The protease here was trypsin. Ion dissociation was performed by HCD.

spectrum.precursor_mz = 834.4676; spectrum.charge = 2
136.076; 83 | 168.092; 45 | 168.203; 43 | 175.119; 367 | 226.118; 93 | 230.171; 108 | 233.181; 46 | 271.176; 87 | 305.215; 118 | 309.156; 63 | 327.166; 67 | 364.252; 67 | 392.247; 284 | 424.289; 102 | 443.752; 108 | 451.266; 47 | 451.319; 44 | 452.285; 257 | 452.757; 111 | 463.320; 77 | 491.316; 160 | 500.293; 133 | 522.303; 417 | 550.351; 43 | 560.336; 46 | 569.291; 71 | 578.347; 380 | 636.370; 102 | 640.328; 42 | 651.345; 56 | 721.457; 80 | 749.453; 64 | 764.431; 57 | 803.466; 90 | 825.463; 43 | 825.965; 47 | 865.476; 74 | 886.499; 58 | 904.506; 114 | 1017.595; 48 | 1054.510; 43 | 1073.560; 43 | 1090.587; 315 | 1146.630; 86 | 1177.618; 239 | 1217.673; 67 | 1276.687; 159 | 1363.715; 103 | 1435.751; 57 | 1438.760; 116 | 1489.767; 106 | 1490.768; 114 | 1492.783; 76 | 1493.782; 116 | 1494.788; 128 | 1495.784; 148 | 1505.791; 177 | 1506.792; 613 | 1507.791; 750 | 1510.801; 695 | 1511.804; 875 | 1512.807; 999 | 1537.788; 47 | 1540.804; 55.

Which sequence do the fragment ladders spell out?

Taking the precursor at m/z 834.4676 with its charge of 2+, we get a neutral mass of 1666.921 Da.

Reading from the C-terminal end, the y series starts at water plus a proton (19.018):
y1 175.119: +156.101 = R
y3 451.266: +276.147 = perhaps L/I + Y (order unknown)
y4 522.303: +71.037 = A
y5 651.345: +129.042 = E
y6 764.431: +113.086 = L/I
y7 865.476: +101.045 = T
y9 1090.587: +225.111 = perhaps P + Q (order unknown)
y10 1177.618: +87.031 = S
y11 1276.687: +99.069 = V
Difference between MH+ and the last y ion: 391.24 = S with the terminal +304.21

b series, N-terminal residue first, counted from a proton (1.007):
b1 392.247: +391.240 = S with the terminal +304.21
b2 491.316: +99.069 = V
b3 578.347: +87.031 = S
b5 803.466: +225.119 = perhaps P + Q (order unknown)
b6 904.506: +101.040 = T
b7 1017.595: +113.089 = L/I
b8 1146.630: +129.035 = E
b9 1217.673: +71.043 = A
The last b ion falls 432.24 short of MH+ minus water, which corresponds to a stretch of undetermined residues

Partial sequence: [TMTpro]-SVS[225.119]TLEA[276.147]R. Mass does not tell L from I, so L stands for either.

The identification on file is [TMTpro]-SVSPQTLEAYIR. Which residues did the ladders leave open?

225.119: PQ, 225.111 by calculation
276.147: YI, 276.147 by calculation
The peptide's calculated mass is 1666.921 Da.

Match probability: 99%
Fragment matches: y1 at 175.119, y3 at 451.266, y4 at 522.303, y5 at 651.345, y6 at 764.431, y7 at 865.476, y9 at 1090.587, y10 at 1177.618, y11 at 1276.687, b1 at 392.247, b2 at 491.316, b3 at 578.347, b5 at 803.466, b6 at 904.506, b7 at 1017.595, b8 at 1146.630, b9 at 1217.673, y2-NH3 at 271.176, y9-NH3 at 1073.560, b3-H2O at 560.336, b6-H2O at 886.499, b10-NH3 at 1363.715, a1 at 364.252, a2 at 463.320, a3 at 550.351, precursor-H2O++ at 825.463, precursor-NH3++ at 825.965, int PQT-H2O at 309.156, int PQT at 327.166, int PQTLE at 569.291, int PQTLEA at 640.328, imm Y at 136.076, cleaved tag at 305.215